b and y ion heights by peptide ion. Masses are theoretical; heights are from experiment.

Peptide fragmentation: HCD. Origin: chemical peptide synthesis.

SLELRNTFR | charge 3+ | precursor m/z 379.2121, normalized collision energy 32
175.119|20(y1)  201.123|8(b2)  322.187|6(y2)
330.166|2(b3)  347.193|4(y5++)  403.735|57(y6++)
423.235|6(y3)  468.257|100(y7++)  524.799|20(y8++)
537.278|15(y4)  693.379|1(y5)

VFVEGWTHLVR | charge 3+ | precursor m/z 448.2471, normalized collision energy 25
159.090|3(immonium W)  175.119|4(y1)  247.144|31(b2)
262.669|1(y4++)  274.187|4(y2)  313.193|3(y5++)
346.213|2(b3)  387.271|5(y3)  406.232|3(y6++)
434.743|31(y7++)  499.264|44(y8++)  524.330|11(y4)
548.799|100(y9++)  622.333|35(y10++)  625.378|19(y5)
811.457|4(y6)  868.479|22(y7)  997.521|11(y8)

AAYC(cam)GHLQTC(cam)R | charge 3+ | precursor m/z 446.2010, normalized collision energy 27
143.081|15(b2)  175.119|3(y1)  306.145|1(b3)
335.150|2(y2)  407.703|11(y6++)  436.214|24(y7++)
516.229|64(y8++)  564.256|16(y4)  597.761|100(y9++)
633.279|29(y10++)  677.340|17(y5)  814.399|4(y6)
871.420|14(y7)  1031.451|2(y8)

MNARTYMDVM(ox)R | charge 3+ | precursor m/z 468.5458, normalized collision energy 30
175.119|14(y1)  211.115|2(y3++)  246.091|9(b2)
322.154|8(y2)  334.149|1(y5++)  421.223|20(y3)
536.250|33(y4)  544.255|7(y8++)  574.277|7(b5)
579.773|48(y9++)  636.795|100(y10++)  667.290|13(y5)
737.340|17(b6)  830.354|2(y6)  868.380|2(b7)
983.407|2(b8)

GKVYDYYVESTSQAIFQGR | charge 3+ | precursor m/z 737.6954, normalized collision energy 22
175.119|4(y1)  186.124|8(b2)  232.140|20(y2)
254.137|2(y4++)  285.192|3(b3)  310.679|4(y5++)
346.198|2(y6++)  360.199|24(y3)  410.227|5(y7++)
448.255|5(b4)  453.743|9(y8++)  494.742|4(b8++)
504.267|5(y9++)  507.267|100(y4)  547.783|4(y10++)
559.264|7(b9++)  563.282|9(b5)  602.780|4(b10++)
612.304|4(y11++)  620.352|85(y5)  653.304|3(b11++)
661.839|2(y12++)  691.389|82(y6)  696.820|4(b12++)
726.346|31(b6)  760.849|8(b13++)  796.367|30(b14++)
819.447|38(y7)  852.909|8(b15++)  889.409|28(b7)
906.479|37(y8)  926.444|3(b16++)  988.477|21(b8)
990.473|5(b17++)  1007.527|10(y9)  1077.529|3(y18++)
1094.559|13(y10)  1117.520|20(b9)  1204.552|10(b10)
1223.601|7(y11)  1305.600|8(b11)  1392.632|4(b12)
1520.690|1(b13)  1591.728|4(b14)

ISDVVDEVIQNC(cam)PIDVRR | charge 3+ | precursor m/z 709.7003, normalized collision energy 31
175.119|18(y1)  201.123|31(b2)  215.648|2(y3++)
316.150|46(b3)  415.219|15(b4)  430.288|30(y3)
458.245|2(y7++)  514.287|5(b5)  515.267|6(y8++)
545.315|3(y4)  579.296|9(y9++)  635.838|15(y10++)
685.372|20(y11++)  749.893|42(y12++)  807.407|93(y13++)
856.941|100(y14++)  857.425|98(b8)  906.475|34(y15++)
963.989|68(y16++)  1007.505|90(y17++)